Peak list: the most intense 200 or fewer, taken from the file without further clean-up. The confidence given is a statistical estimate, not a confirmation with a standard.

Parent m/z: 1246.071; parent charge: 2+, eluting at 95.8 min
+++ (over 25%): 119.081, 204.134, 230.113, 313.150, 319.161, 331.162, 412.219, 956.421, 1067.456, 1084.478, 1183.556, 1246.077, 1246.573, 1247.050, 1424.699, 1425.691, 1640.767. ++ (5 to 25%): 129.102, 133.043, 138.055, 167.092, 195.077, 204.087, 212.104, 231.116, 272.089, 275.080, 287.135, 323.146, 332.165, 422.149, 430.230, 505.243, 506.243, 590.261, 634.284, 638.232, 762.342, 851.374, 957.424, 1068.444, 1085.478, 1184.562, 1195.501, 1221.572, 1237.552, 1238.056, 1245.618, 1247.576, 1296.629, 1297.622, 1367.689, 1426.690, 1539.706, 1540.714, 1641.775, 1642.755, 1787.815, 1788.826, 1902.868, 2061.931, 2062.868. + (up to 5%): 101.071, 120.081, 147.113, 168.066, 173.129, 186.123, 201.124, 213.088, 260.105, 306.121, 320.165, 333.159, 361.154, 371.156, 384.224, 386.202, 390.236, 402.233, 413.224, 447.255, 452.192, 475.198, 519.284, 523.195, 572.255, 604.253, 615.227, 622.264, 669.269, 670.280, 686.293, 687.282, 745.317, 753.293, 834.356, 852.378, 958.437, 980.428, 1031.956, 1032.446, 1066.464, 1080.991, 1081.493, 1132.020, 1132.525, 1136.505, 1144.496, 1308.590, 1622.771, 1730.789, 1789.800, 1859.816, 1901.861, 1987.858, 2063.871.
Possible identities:
1. TQTVC[Carbamidomethyl]NFTDGALVQH[Carbamidomethyl]QEWDGK - probable
Molecular formula: C106H159N31O37S | Calculated monoisotopic mass: 2490.1234 Da | Share of listed intensity explained: 80% | Backbone bonds with an ion: 19 of 20 | Observed mass: 2490.127 Da | Stretches of unproven order: T1-Q2
Fragment assignments:
mz,ion
147.113,y1
204.134,y2
319.161,y3
505.243,y4
634.284,y5
762.342,y6
956.421,y7
1084.478,y8
1183.556,y9
1296.629,y10
1367.689,y11
1424.699,y12
1539.706,y13
1640.767,y14
1787.815,y15
1901.861,y16
2061.931,y17
1080.991,y18^2
230.113,b2
331.162,b3
430.230,b4
590.261,b5
851.374,b7
1067.456,b9
1195.501,b11
1308.590,b12
1144.496,b19^2
129.102,y1-H2O
186.123,y2-H2O
745.317,y6-NH3
1066.464,y8-H2O
1622.771,y14-H2O
212.104,b2-H2O
213.088,b2-NH3
313.150,b3-H2O
412.219,b4-H2O
572.255,b5-H2O
686.293,b6-H2O
687.282,b6-NH3
834.356,b7-NH3
402.233,a4
1237.552,prec-NH3^2
1246.077,prec^2
173.129,int. TV-CO
201.124,int. TV
260.105,int. VC[Carbamidomethyl]
275.080,int. C[Carbamidomethyl]N
323.146,int. QH[Carbamidomethyl]
361.154,int. TVC[Carbamidomethyl]
422.149,int. C[Carbamidomethyl]NF
452.192,int. H[Carbamidomethyl]QE
475.198,int. TVC[Carbamidomethyl]N
523.195,int. C[Carbamidomethyl]NFT
101.071,imm. Q
120.081,imm. F
133.043,imm. C(cam)
231.116,b2+i
320.165,y3+i
332.165,b3+i
413.224,b4-H2O+i
506.243,y4+i
852.378,b7+i
957.424,y7+i
1081.493,y18^2+i
1085.478,y8+i
1184.562,y9+i
1238.056,prec-NH3^2+i
1246.573,prec^2+i
1297.622,y10+i
1425.691,y12+i
1426.690,y12+2i
1540.714,y13+i
1641.775,y14+i
1788.826,y15+i
1902.868,y16+i

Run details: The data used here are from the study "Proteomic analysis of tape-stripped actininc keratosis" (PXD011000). The sample is from Homo sapiens. Sample details: material: skin stratum corneum (tape strip); clinical group: actinic keratosis lesion. The digestion used trypsin. Mass spectrometer Q Exactive, fragmentation HCD.